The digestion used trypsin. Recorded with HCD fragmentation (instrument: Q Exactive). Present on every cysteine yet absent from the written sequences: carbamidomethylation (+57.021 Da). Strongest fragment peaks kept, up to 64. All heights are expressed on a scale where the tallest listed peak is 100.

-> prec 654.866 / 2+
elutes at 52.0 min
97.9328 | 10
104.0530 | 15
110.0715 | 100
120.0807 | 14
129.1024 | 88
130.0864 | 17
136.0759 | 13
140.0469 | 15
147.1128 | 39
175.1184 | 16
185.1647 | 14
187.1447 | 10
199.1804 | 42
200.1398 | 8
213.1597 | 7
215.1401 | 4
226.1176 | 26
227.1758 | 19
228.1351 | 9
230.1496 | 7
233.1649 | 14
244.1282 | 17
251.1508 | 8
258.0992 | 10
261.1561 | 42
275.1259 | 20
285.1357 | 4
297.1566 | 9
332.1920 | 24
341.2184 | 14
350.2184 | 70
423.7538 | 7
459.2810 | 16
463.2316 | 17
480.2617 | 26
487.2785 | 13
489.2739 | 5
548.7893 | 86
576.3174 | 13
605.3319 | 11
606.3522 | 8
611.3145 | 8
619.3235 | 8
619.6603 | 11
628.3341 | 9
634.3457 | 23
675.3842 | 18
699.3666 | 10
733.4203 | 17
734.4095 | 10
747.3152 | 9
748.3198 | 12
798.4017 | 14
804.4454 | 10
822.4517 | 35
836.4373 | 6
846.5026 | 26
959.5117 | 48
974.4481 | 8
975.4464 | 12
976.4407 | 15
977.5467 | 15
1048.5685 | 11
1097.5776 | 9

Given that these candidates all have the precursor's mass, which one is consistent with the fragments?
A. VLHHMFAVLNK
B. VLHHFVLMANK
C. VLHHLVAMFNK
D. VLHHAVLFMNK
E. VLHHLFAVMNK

B: VLHHFVLMANK.

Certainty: 0.99
Fragment annotation: immonium M (104.0530); immonium H (110.0715); immonium F (120.0807); y1-H2O (129.1024); y1-NH3 (130.0864); y1 (147.1128); a2 (185.1647); b2 (213.1597); y2-NH3 (244.1282); int(LH) (251.1508); y2 (261.1561); int(HH) (275.1259); int(HF) (285.1357); y3 (332.1920); b3 (350.2184); b7++ (423.7538); a4 (459.2810); y4 (463.2316); y8++ (480.2617); b4 (487.2785); b8++ (489.2739); y9++ (548.7893); y5 (576.3174); y10++ (605.3319); a5 (606.3522); b5 (634.3457); y6 (675.3842); b6 (733.4203); y7 (822.4517); b7 (846.5026); y8 (959.5117); b8 (977.5467); b9 (1048.5685)